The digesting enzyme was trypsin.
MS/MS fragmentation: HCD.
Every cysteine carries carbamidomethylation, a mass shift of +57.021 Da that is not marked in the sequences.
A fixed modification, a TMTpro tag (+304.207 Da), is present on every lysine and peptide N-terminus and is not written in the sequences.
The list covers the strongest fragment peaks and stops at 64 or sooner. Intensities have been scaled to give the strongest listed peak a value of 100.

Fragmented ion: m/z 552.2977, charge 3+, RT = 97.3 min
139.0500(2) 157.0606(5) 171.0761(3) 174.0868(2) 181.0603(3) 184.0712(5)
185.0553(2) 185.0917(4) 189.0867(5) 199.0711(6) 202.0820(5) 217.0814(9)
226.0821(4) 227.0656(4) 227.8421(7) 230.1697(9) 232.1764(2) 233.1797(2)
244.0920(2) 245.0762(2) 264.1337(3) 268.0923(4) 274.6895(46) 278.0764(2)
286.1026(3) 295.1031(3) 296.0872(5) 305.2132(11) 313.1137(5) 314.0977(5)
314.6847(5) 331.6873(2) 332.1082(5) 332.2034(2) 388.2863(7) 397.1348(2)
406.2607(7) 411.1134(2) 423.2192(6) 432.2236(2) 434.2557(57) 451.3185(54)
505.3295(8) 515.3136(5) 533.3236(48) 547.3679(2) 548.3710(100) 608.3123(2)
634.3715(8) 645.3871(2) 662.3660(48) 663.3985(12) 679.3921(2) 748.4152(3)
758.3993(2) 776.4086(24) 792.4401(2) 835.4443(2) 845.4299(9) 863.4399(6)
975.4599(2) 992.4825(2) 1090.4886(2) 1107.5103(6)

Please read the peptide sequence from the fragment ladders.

Given a precursor m/z of 552.2977 and a charge of 3+, the neutral mass equals 1653.871 Da.

y series, read from the C-terminus, starting from water plus a proton (19.018):
y1 451.3185: +432.3007 = K(+304.21)
y2 548.3710: +97.0525 = P
y3 663.3985: +115.0275 = D
y4 792.4401: +129.0416 = E
Beyond the last y ion, up to the whole peptide (MH+): 862.44 = a stretch that the mass alone does not identify

Reading from the N-terminal end, the b series starts at a proton (1.007):
b1 434.2557: +433.2484 = E with the terminal +304.21
b2 533.3236: +99.0679 = V
b3 662.3660: +129.0424 = E
b4 776.4086: +114.0426 = N
b5 863.4399: +87.0313 = S
b6 992.4825: +129.0426 = E
b7 1107.5103: +115.0278 = D
Step from the final b ion to the whole peptide (MH+ - H2O): 529.36 = a gap that could be K(+304.21) + P

Sequence matched: EVENSEDPK (theoretical mass 1653.871 Da).

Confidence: 99%
Fragment matches: 174.0868 = int. NS-28 | 184.0712 = int. NS-18 | 189.0867 = int. SE-28 | 199.0711 = int. SE-18 | 202.0820 = int. NS | 217.0814 = int. SE | 226.0821 = int. EN-18 | 227.0656 = int. ED-18 | 244.0920 = int. EN | 245.0762 = int. ED | 274.6895 = y2^2 | 305.2132 = intact tag | 314.0977 = int. SED-18 | 332.1082 = int. SED | 332.2034 = y3^2 | 406.2607 = a1 | 434.2557 = b1 | 451.3185 = y1 | 505.3295 = a2 | 515.3136 = b2-18 | 533.3236 = b2 | 548.3710 = y2 | 634.3715 = a3 | 645.3871 = y3-18 | 662.3660 = b3 | 663.3985 = y3 | 748.4152 = a4 | 758.3993 = b4-18 | 776.4086 = b4 | 792.4401 = y4 | 835.4443 = a5 | 845.4299 = b5-18 | 863.4399 = b5 | 975.4599 = b6-17 | 992.4825 = b6 | 1090.4886 = b7-17 | 1107.5103 = b7